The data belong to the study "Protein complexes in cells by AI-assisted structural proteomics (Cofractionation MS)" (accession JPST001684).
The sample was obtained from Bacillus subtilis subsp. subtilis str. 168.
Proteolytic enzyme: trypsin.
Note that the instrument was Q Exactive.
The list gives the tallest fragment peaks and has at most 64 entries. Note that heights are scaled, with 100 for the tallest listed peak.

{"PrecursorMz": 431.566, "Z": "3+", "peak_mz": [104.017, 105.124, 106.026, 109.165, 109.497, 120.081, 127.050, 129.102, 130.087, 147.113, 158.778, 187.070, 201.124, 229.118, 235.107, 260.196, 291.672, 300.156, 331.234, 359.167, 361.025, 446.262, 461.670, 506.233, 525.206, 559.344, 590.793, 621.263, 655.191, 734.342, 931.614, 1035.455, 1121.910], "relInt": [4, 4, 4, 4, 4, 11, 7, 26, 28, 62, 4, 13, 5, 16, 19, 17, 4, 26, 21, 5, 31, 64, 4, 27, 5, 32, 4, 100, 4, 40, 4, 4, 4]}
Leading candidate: DFRSDLLDAIK
Match confidence: firm
Mods: none; Formula: C57H93N15O19; Calculated monoisotopic mass: 1291.6772 Da; Intensity explained: 85%; Species: Bacillus subtilis; Neutral mass: 1291.676 Da; Residues whose order the peaks leave open: D1-S4
Peak identities:
- 147.113: y1 +K
- 260.196: y2 +I
- 331.234: y3 +A
- 446.262: y4 +D
- 559.344: y5 +L
- 506.233: b4
- 621.263: b5 +D
- 734.342: b6 +L
- 129.102: y1-H2O
- 130.087: y1-NH3
- 359.167: b6-NH3^2
- 235.107: a2
- 187.070: internal DA
- 201.124: internal DL-CO
- 229.118: internal DL
- 300.156: internal LDA
- 120.081: immonium F